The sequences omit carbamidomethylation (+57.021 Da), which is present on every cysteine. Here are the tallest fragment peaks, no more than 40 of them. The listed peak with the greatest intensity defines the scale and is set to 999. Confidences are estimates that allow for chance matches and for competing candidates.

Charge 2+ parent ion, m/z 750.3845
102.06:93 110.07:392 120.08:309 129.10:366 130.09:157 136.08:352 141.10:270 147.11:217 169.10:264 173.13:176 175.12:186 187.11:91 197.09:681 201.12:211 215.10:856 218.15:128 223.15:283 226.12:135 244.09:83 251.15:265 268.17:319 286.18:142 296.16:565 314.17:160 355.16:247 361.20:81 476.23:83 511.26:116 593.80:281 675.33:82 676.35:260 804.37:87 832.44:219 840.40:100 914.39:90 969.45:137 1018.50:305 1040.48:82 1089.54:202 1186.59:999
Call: [Acetyl]-ATVPAGEGVSLEEAK
Reliability: 99%
Mods: acetylation on the N-terminus
Molecular formula: C64H106N16O25
Backbone bonds with an ion: 9 of 14
Organism: Homo sapiens
Residues whose order the peaks leave open: A1-T2, G6-E7, G8-V9, S10-L11
Explained peaks: imm E (102.06); y1-H2O (129.10); y1-NH3 (130.09); int. PA-CO (141.10); y1 (147.11); int. PA (169.10); a2 (187.11); b2-H2O (197.09); y2-NH3 (201.12); b2 (215.10); y2 (218.15); int. PAG (226.12); int. GEG (244.09); int. VPA (268.17); a3 (286.18); b3-H2O (296.16); b3 (314.17); int. PAGE (355.16); y4 (476.23); y12 2+ (593.80); y6 (676.35); y8 (832.44); y10 (1018.50); y11 (1089.54); y12 (1186.59)

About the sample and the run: Species of origin: Homo sapiens. The peptides come from proteins digested with trypsin. The method of fragmentation was HCD.